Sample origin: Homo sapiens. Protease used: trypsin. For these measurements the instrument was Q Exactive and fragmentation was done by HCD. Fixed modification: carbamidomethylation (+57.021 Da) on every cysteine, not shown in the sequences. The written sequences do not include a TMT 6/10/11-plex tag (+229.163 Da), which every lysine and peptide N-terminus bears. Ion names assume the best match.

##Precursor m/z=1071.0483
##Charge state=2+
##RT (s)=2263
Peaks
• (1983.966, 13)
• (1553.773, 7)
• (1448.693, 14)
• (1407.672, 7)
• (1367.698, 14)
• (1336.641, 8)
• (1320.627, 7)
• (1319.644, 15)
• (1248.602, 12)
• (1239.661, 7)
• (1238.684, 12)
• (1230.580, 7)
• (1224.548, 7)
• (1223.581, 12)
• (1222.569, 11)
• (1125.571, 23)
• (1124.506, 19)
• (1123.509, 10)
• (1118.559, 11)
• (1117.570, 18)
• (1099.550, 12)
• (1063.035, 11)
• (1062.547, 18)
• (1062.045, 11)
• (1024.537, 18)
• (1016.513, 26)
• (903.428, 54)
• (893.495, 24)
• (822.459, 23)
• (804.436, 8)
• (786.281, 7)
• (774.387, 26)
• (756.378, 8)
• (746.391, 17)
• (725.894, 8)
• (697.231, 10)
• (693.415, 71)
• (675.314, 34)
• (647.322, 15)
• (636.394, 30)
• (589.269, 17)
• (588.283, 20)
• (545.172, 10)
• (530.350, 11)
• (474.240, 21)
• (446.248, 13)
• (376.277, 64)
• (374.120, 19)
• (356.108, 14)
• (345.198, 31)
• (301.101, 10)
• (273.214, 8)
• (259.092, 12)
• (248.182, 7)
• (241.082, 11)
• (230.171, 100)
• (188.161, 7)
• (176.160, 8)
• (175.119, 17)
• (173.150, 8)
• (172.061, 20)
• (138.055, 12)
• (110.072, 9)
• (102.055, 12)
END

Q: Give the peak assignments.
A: y1 +K = 376.277; y3 +PY = 636.394; y4 +G = 693.415; y5 +E = 822.459; y6 +A = 893.495; y7 +M = 1024.537; y10 +ELT = 1367.698; b1 +D = 345.198; b2 +E = 474.240; b3 +N = 588.283; b4 +S = 675.314; b5 +V = 774.387; b6 +E = 903.428; b7 +L = 1016.513; b8 +T = 1117.570; b9 +M = 1248.602; b10 +A = 1319.644; b11 +E = 1448.693; b5-H2O = 756.378; b8-H2O = 1099.550; b9-H2O = 1230.580; a2 = 446.248; a4 = 647.322; a5 = 746.391; p-H2O^2 = 1062.045; E immonium = 102.055; cleaved tag = 230.171; p-H2O^2 iso1 = 1062.547

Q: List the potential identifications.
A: {"DENSVELTMAEGPYK": "99%"}

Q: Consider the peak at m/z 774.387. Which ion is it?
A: Identity of m/z 774.387: b5 - the first 5 residues (DENSV), charge 1+.

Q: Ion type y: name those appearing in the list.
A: y1, y3, y4, y5, y6, y7 and y10.